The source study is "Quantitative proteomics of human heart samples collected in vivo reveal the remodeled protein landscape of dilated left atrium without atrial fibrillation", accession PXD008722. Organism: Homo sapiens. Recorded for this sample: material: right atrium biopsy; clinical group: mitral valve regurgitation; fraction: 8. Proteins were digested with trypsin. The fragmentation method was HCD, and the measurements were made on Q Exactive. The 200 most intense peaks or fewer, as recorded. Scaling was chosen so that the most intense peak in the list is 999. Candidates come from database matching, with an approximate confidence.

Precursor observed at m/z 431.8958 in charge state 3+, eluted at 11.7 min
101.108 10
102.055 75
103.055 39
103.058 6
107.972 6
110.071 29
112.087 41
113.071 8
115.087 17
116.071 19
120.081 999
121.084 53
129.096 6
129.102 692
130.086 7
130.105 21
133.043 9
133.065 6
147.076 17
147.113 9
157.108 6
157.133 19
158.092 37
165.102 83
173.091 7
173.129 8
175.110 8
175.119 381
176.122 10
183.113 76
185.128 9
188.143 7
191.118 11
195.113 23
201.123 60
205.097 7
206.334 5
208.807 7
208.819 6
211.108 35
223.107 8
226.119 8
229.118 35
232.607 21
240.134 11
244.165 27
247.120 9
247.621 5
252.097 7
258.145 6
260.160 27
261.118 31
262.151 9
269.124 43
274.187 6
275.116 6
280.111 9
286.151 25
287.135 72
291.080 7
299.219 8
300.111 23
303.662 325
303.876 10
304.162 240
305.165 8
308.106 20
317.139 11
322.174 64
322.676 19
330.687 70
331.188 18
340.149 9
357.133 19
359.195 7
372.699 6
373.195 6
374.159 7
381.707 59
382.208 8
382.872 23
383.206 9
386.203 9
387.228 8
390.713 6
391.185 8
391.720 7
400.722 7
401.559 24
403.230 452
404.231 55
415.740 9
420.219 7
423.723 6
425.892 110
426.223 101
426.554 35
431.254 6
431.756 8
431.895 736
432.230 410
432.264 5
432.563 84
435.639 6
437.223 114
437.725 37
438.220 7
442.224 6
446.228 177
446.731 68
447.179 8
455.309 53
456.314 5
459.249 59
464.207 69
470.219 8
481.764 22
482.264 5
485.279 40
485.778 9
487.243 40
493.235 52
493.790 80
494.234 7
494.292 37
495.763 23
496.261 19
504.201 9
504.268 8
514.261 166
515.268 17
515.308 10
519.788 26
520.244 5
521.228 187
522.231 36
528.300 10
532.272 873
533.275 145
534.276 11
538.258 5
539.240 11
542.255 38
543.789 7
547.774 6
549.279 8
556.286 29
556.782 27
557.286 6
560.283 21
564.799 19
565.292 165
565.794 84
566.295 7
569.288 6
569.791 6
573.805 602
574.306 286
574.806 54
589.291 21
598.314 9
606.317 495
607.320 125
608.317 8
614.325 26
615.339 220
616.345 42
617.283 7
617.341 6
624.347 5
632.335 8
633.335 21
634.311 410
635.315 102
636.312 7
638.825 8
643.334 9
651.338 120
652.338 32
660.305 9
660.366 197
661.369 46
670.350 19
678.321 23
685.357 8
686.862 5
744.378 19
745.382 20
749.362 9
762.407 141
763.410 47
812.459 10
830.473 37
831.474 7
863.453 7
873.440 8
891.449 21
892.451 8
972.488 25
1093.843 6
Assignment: FC[+57.0215]RGLKEVER
Confidence: confident, 99%
Competing matches: none
PTMs: carbamidomethylation on C2; Theoretical neutral mass: 1292.6659 Da; Precursor mass error: -0.3 ppm; Share of listed intensity explained: 76%; Backbone bonds with an ion: 9 of 9; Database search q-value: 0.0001; Precursor neutral mass: 1292.666 Da; Order not shown by the fragments: none
Fragment ions: 101.108 immonium K | 102.055 immonium E | 103.058 immonium E isotope | 112.087 immonium R-NH3 | 120.081 immonium F | 121.084 immonium F isotope | 133.043 immonium C(cam) | 157.108 y1-H2O+ | 158.092 y1-NH3+ | 175.119 y1+ | 176.122 y1+ isotope | 201.123 internal-EV-CO | 211.108 internal-EV-H2O | 229.118 internal-EV | 232.607 b3++ | 240.134 internal-KE-H2O | 258.145 internal-KE | 261.118 b4++ | 280.111 a2+ | 286.151 y2-H2O+ | 287.135 y2-NH3+ | 308.106 b2+ | 317.139 internal-C[+57.0215]R | 322.174 y5-NH3++ | 322.676 y5-NH3++ isotope | 330.687 y5++ | 331.188 y5++ isotope | 372.699 b6-H2O++ | 373.195 b6-NH3++ | 374.159 internal-C[+57.0215]RG | 381.707 b6++ | 382.208 b6++ isotope | 382.872 y9+++ | 383.206 y9+++ isotope | 386.203 y3-NH3+ | 387.228 y6++ | 403.230 y3+ | 404.231 y3+ isotope | 415.740 y7++ | 425.892 prec-H2O+++ | 426.223 prec-H2O+++ isotope | 426.554 prec-H2O+++ 2nd isotope | 431.895 prec+++ | 432.230 prec+++ isotope | 432.563 prec+++ 2nd isotope | 437.223 b7-H2O++ | 437.725 b7-H2O++ isotope | 446.228 b7++ | 446.731 b7++ isotope | 447.179 b3-NH3+ | 455.309 internal-RGLK | 456.314 internal-RGLK isotope | 464.207 b3+ | 485.279 y8-NH3++ | 485.778 y8-NH3++ isotope | 487.243 internal-C[+57.0215]RGL | 493.235 a4+ | 493.790 y8++ | 494.234 a4+ isotope | 494.292 y8++ isotope | 495.763 b8++ | 496.261 b8++ isotope | 504.201 b4-NH3+ | 514.261 y4-H2O+ | 515.268 y4-H2O+ isotope | 521.228 b4+ | 522.231 b4+ isotope | 532.272 y4+ | 533.275 y4+ isotope | 534.276 y4+ 2nd isotope | 560.283 b9++ | 564.799 y9-H2O++ | 565.292 y9-NH3++ | 565.794 y9-NH3++ isotope | 566.295 y9-NH3++ 2nd isotope | 573.805 y9++ | 574.306 y9++ isotope | 574.806 y9++ 2nd isotope | 606.317 a5+ | 607.320 a5+ isotope | 617.283 b5-NH3+ | 634.311 b5+ | 635.315 b5+ isotope | 643.334 y5-NH3+ | 660.366 y5+ | 661.369 y5+ isotope | 745.382 b6-NH3+ | 762.407 b6+ | 763.410 b6+ isotope | 812.459 y7-H2O+ | 830.473 y7+ | 831.474 y7+ isotope | 863.453 a7+ | 873.440 b7-H2O+ | 891.449 b7+ | 892.451 b7+ isotope